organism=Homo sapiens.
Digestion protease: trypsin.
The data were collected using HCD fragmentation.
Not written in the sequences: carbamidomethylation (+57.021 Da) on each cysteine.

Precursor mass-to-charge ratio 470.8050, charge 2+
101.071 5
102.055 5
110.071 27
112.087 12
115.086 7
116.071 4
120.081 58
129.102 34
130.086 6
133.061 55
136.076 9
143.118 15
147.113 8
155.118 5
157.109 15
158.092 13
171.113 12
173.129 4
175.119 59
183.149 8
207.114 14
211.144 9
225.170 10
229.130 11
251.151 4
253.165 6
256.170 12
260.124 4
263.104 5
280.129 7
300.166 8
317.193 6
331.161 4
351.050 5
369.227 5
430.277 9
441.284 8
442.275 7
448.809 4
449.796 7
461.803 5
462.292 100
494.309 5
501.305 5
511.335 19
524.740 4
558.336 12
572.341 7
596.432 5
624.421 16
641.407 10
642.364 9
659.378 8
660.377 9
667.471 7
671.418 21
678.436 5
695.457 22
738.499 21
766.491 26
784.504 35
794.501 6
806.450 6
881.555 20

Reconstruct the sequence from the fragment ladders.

Converting the precursor at m/z 470.8050 (2+) to neutral mass gives 939.595 Da.

y ions: C-terminus first, starting mass water plus a proton (19.018):
y1 175.119: +156.101 = R
y3 317.193: +142.074 = possibly A + A
y4 430.277: +113.084 = L/I
y5 558.336: +128.059 = Q
y6 671.418: +113.082 = L/I
y7 784.504: +113.086 = L/I
Remainder from the last y ion to MH+: 156.10 = R

With a proton (1.007) as the starting point, the b ladder from the N-terminus reads:
b? 511.335: +510.328 = an unread stretch
b? 624.421: +113.086 = L/I
b? 695.457: +71.036 = A
b? 766.491: +71.034 = A
The gap from the last b ion to the whole peptide (MH+, less water) is 156.10, which corresponds to R

The spectrum is assigned to RLIQIAAR, calculated mass 939.598 Da. Note that the steps do not separate L from I.

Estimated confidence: 99%
Fragment assignments: 175.119: y(1); 317.193: y(3); 430.277: y(4); 558.336: y(5); 671.418: y(6); 784.504: y(7); 511.335: b(4); 256.170: b(4)(2+); 624.421: b(5); 695.457: b(6); 766.491: b(7); 157.109: y(1)-H2O; 158.092: y(1)-NH3; 229.130: y(2)-NH3; 300.166: y(3)-NH3; 253.165: b(2)-NH3; 494.309: b(4)-NH3; 738.499: a(7); 461.803: precursor-H2O(2+); 462.292: precursor-NH3(2+); 101.071: imm(Q); 112.087: imm(R-NH3)